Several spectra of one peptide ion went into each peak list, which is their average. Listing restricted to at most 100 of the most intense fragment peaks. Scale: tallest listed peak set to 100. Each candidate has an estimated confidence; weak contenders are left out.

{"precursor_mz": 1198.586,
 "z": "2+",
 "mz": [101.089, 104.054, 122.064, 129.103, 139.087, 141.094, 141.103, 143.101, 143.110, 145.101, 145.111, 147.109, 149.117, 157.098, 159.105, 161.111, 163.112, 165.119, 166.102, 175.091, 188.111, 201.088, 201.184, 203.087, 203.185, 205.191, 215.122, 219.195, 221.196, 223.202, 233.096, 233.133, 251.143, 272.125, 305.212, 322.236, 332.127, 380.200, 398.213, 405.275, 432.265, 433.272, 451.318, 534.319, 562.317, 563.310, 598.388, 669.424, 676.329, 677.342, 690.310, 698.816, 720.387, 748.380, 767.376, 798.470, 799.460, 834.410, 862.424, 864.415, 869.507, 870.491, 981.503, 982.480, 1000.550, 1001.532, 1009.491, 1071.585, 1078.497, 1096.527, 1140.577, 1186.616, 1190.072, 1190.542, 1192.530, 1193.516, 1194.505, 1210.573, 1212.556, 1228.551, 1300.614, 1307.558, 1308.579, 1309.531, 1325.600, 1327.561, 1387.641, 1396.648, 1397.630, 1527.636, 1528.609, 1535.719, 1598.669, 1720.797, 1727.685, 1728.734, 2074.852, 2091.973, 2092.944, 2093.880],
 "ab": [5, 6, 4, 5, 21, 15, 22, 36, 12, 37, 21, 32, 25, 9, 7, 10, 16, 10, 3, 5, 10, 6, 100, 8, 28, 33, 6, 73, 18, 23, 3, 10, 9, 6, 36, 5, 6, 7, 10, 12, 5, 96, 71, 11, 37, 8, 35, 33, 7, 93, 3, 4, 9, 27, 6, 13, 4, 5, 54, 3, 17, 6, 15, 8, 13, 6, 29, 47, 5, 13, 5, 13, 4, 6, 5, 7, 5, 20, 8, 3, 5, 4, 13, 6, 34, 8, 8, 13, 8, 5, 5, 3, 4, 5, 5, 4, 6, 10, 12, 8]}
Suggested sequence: (itraq8)-QEDANFSNN(deam)AMAEAFK(itraq8)
Conf.: very high
Mods: an iTRAQ 8-plex tag on the N-terminus, deamidation on N9 and an iTRAQ 8-plex tag on K16; Backbone bonds with an ion: 15 of 15; Protein match: Small ribosomal subunit protein bS1 (rpsA, P0AG67); Position in protein: 537-552; Order not fixed by the main ion series: none
What each peak is: 433.272 (b1) | 677.342 (b3) | 451.318 (y1) | 862.424 (b5) | 1071.585 (y7) | 562.317 (b2) | 305.212 (intact tag) | 598.388 (y2) | 1325.600 (b9) | 669.424 (y3) | 1009.491 (b6) | 748.380 (b4) | 1210.573 (b8) | 869.507 (y5) | 981.503 (a6) | 1396.648 (b10) | 1308.579 (b9-NH3) | 798.470 (y4) | 1186.616 (y8) | 1000.550 (y6) | 1096.527 (b7) | 405.275 (a1) | 534.319 (a2) | 720.387 (a4) | 203.087 (int(AM)) | 1397.630 (b10 isotope) | 104.054 (immonium M) | 332.127 (int(MAE)) | 201.088 (int(AE)) | 272.125 (int(AEA)) | 1078.497 (b7-H2O) | 175.091 (int(AM-CO)) | 799.460 (y4 isotope) | 1190.072 (parent-NH3 2+)

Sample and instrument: Sample from Escherichia coli. Precursors were fragmented using HCD.